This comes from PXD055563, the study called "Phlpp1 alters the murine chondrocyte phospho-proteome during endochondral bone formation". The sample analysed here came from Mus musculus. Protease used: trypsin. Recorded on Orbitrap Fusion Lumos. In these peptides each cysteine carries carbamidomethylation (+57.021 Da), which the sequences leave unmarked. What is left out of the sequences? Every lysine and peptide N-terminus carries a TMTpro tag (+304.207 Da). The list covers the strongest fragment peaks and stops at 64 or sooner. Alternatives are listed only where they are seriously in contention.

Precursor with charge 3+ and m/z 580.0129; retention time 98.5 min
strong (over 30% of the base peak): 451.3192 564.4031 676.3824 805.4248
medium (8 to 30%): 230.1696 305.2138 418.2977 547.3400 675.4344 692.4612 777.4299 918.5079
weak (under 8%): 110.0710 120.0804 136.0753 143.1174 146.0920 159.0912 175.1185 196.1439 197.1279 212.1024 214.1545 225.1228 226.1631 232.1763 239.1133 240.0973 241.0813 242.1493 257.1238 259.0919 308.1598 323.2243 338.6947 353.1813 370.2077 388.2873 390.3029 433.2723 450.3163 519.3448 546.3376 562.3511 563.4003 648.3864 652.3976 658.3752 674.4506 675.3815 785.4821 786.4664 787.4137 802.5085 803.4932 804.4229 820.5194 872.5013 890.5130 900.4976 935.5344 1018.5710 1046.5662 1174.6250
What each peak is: 451.3192 (y(1)); 226.1631 (y(1)^2); 564.4031 (y(2)); 692.4612 (y(3)); 820.5194 (y(4)); 418.2977 (b(1)); 547.3400 (b(2)); 676.3824 (b(3)); 805.4248 (b(4)); 918.5079 (b(5)); 1046.5662 (b(6)); 1174.6250 (b(7)); 674.4506 (y(3)-18); 675.4344 (y(3)-17); 802.5085 (y(4)-18); 803.4932 (y(4)-17); 658.3752 (b(3)-18); 787.4137 (b(4)-18); 900.4976 (b(5)-18); 390.3029 (a(1)); 519.3448 (a(2)); 648.3864 (a(3)); 777.4299 (a(4)); 890.5130 (a(5)); 1018.5710 (a(6)); 214.1545 (LQ-28 internal); 241.0813 (EE-18 internal); 242.1493 (LQ internal); 257.1238 (QQ internal); 259.0919 (EE internal); 370.2077 (LQQ internal); 305.2138 (cleaved tag)
Likeliest peptide: LEEELQQLK 99%
Formula: C65[13C]14H134N14[15N]4O24 | Precursor error: -0.0 ppm | Backbone bonds with an ion: 8 of 8 | Protein match: Cytoskeleton-associated protein 4 (Ckap4, Q8BMK4) | Location: 353-361 | Species: Mus musculus | Measured neutral mass: 1737.017 Da | Residues the ladder does not order: none